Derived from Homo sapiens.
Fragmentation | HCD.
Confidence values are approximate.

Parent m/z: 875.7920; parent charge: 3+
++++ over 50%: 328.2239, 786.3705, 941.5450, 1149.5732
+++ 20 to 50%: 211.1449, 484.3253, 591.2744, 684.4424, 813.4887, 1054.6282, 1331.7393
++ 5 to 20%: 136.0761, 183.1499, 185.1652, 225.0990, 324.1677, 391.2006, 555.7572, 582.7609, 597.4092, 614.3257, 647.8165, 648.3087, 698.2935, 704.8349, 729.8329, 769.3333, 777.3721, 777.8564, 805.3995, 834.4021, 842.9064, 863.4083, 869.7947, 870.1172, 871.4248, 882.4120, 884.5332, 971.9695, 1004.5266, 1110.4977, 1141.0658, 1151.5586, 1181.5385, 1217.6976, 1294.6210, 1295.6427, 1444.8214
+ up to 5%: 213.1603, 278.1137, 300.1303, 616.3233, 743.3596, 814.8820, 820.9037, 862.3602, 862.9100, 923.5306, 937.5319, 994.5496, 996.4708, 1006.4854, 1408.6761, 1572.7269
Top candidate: SHVMDQAINNAINYLGAESLRPLV (0.99)
Monoisotopic mass: 2624.3381 Da; Precursor mass error: +6.1 ppm; Intensity explained: 88%; Protein: DNA-binding protein Ikaros (IKZF1, Q13422); Species: Homo sapiens; Observed mass: 2624.354 Da; Residues the ladder does not order: S1-H2, M4-Q6, P22-V24
Matched peaks: y3 = 328.22, y4 = 484.33, y5 = 597.41, y6 = 684.44, y7 = 813.49, y8 = 884.53, y9 = 941.55, y10 = 1054.63, y11 = 1217.70, y12 = 1331.74, y13 = 1444.82, b2 = 225.10, b3 = 324.17, b6 = 698.29, b7 = 769.33, b8 = 882.41, b9 = 996.47, b10 = 1110.50, b10^2+ = 555.76, b11 = 1181.54, b11^2+ = 591.27, b12 = 1294.62, b12^2+ = 647.82, b13 = 1408.68, b13^2+ = 704.83, b14^2+ = 786.37, b15^2+ = 842.91, b16^2+ = 871.42, b21^2+ = 1149.57, y2-H2O = 213.16, y9-H2O = 923.53, b11-NH3^2+ = 582.76, b14-H2O^2+ = 777.37, b14-NH3^2+ = 777.86, b15-NH3^2+ = 834.40, b16-NH3^2+ = 862.91, b21-NH3^2+ = 1141.07, precursor-H2O^3+ = 869.79, precursor-NH3^3+ = 870.12, int(PL-CO) = 183.15, int(PL) = 211.14, int(NY) = 278.11, int(NNA) = 300.13, int(INY) = 391.20, Y immonium = 136.08, b16-NH3^2+ M+1 = 863.41